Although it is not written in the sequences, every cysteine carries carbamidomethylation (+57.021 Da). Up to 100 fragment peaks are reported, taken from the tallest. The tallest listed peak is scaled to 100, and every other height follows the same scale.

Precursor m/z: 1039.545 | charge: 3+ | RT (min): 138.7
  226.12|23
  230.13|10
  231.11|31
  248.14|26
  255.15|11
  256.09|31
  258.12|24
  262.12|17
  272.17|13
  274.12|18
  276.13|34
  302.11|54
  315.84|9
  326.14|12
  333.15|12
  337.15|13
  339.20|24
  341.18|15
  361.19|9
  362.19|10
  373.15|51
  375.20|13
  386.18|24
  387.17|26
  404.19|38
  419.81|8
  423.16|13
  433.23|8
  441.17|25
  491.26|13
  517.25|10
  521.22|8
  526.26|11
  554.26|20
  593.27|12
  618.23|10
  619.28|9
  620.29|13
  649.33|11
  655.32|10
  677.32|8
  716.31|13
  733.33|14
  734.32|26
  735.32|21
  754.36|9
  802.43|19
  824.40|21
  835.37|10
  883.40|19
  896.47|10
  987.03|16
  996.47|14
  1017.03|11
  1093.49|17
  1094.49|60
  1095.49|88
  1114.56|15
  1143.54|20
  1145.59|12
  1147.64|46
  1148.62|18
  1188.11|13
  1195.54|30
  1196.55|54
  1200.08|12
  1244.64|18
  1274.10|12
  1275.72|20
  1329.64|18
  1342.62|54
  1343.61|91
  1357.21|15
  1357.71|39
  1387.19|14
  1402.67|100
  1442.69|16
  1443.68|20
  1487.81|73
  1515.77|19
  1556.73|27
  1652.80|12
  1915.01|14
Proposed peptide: QFQPQLFGQQWQLPDKPLLFWGTGTR
P(correct): 90%
Close rivals: nothing close
Elemental formula: C148H214N38O37
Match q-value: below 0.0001
Source protein: Kinteoplast poly(A) polymerase complex 1 subunit (LtaPh_3228700, A0A640KPE5)
Taxon: Leishmania tarentolae
Measured neutral mass: 3115.613 Da
Fragment matches:
248.14 → a2
258.12 → b2-H2O
276.13 → b2
333.15 → int FGQ
339.20 → int PQL
341.18 → int PDK
386.18 → b3-H2O
387.17 → b3-NH3
404.19 → b3
491.26 → y5
677.32 → y6
824.40 → y7
1114.56 → y19^2+
1147.64 → y10
1188.11 → y20^2+
1244.64 → y21^2+
1275.72 → y11
1357.21 → y23^2+
1357.71 → y23^2+ iso1
1487.81 → y13
1915.01 → y16

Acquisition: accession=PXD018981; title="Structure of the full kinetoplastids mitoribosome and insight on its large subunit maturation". Organisms in this study: Leishmania tarentolae and Trypanosoma cruzi cruzi. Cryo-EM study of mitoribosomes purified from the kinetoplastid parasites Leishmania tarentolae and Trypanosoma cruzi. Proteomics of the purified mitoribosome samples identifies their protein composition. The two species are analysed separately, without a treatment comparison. Peptides were produced with trypsin as the protease. MS instrument: Q Exactive | fragmentation: HCD.